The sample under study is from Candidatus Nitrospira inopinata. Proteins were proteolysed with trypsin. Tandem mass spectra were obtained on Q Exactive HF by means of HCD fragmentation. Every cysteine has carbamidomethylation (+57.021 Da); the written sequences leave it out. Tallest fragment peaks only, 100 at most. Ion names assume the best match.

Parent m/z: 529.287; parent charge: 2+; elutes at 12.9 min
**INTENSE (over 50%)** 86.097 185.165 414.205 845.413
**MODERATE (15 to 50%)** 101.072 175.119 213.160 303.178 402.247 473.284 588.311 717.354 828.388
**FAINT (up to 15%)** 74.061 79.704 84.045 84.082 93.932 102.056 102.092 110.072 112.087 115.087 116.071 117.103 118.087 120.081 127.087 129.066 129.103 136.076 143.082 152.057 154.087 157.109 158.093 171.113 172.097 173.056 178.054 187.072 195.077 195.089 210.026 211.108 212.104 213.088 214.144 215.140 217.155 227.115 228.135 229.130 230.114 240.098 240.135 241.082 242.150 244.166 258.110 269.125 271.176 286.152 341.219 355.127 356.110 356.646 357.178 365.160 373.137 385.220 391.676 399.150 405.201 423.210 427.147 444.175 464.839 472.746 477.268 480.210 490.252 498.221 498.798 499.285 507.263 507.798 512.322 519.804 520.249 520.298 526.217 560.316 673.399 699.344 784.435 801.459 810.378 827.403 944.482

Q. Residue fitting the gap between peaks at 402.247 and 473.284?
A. The distance between the peaks is 71.037, which fits the residue mass of alanine (A), 71.037.

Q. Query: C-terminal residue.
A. The residue is arginine (R).

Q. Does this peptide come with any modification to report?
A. No modifications to list.

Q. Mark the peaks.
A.
175.119  y1
303.178  y2
402.247  y3
473.284  y4
588.311  y5
717.354  y6
845.413  y7
423.210  y7²⁺
944.482  y8
472.746  y8²⁺
213.160  b2
341.219  b3
157.109  y1-H2O
158.093  y1-NH3
286.152  y2-NH3
385.220  y3-NH3
699.344  y6-H2O
827.403  y7-H2O
828.388  y7-NH3
414.205  y7-H2O²⁺
185.165  a2
171.113  AV internal
187.072  DA internal
228.135  VQ internal
230.114  QE-CO internal
240.098  QE-H2O internal
258.110  QE internal
355.127  QED-H2O internal
357.178  VQE internal
373.137  QED internal
444.175  QEDA internal
84.045  imm E-H2O
86.097  imm L/I
101.072  imm Q
102.056  imm E
112.087  imm R-NH3

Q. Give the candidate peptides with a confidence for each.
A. IVQEDAVQR (99%)

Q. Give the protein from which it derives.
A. Pup--protein ligase (pafA, A0A0S4KUZ5), residues 384 to 392.

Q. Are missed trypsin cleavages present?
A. None.

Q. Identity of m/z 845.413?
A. The annotation at m/z 845.413 is y7, which stands for the last 7 residues (QEDAVQR), charge 1+.